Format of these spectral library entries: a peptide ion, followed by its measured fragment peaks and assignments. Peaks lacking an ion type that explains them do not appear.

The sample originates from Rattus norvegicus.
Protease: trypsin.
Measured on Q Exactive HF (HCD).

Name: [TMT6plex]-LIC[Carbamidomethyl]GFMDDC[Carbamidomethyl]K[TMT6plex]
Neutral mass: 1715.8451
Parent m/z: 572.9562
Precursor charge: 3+
104.053  29 "Imm-M"
120.081  100 "Imm-F"
133.043  5 "Imm-C(cam)"
230.171  25 "intact tag"
268.656  4 "y2^2"
315.260  6 "a1"
343.254  15 "b1"
376.276  57 "y1"
456.341  14 "b2"
536.308  29 "y2"
616.371  14 "b3"
651.338  17 "y3"
673.392  45 "b4"
748.348  6 "y4-18"
766.363  30 "y4"
792.471  10 "a5"
820.461  30 "b5"
879.391  3 "y5-18"
897.394  8 "y5"
//
Probability: 0.99

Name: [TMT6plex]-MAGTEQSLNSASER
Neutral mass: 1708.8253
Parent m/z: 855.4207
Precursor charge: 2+
158.092  10 "y1-17"
175.119  70 "y1"
230.170  96 "intact tag"
333.217  24 "a1"
361.211  52 "b1"
374.166  11 "y3-17"
391.194  9 "y3"
404.250  12 "a2"
432.249  34 "b2"
489.267  15 "b3"
590.314  9 "b4"
663.304  9 "y6"
719.362  23 "b5"
846.414  34 "parent-18^2"
846.912  61 "parent-17^2"
847.415  84 "b6"
863.438  11 "y8"
916.434  100 "b7-18"
934.448  11 "b7"
991.476  16 "y9"
1047.528  11 "b8"
1120.524  11 "y10"
1161.569  9 "b9"
1221.558  10 "y11"
1248.615  7 "b10"
1278.599  27 "y12"
1349.639  28 "y13"
//
Probability: 0.99

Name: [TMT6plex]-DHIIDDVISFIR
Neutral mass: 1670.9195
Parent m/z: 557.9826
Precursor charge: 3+
110.072  51 "Imm-H"
120.081  100 "Imm-F"
175.119  21 "y1"
230.170  43 "intact tag"
241.632  10 "b2^2"
298.174  12 "b3^2"
345.200  10 "b1"
354.720  8 "b4^2"
412.234  11 "b5^2"
454.263  6 "a2"
469.744  31 "b6^2"
482.258  76 "b2"
522.305  39 "y4"
595.342  26 "b3"
635.390  34 "y5"
734.462  15 "y6"
849.486  16 "y7"
938.483  6 "b6"
964.510  29 "y8"
1077.594  11 "y9"
//
Probability: 0.99

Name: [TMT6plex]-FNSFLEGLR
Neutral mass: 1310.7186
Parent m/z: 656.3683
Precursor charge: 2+
102.055  26 "Imm-E"
112.087  12 "Imm-R-17"
120.081  43 "Imm-F"
158.093  28 "y1-17"
175.119  92 "y1"
230.171  100 "intact tag"
271.176  10 "y2-17"
288.203  5 "y2"
300.157  6 "internal-LEG"
328.197  15 "y3-17"
345.225  76 "y3"
349.244  13 "a1"
377.236  30 "b1"
474.270  6 "y4"
491.281  12 "b2"
578.316  20 "b3"
587.360  4 "y5"
647.362  18 "parent-18^2"
647.858  20 "parent-17^2"
697.388  8 "a4"
725.382  43 "b4"
734.412  7 "y6"
821.455  19 "y7"
838.467  34 "b5"
935.499  34 "y8"
939.521  8 "a6"
967.505  46 "b6"
1024.532  38 "b7"
//
Probability: 0.99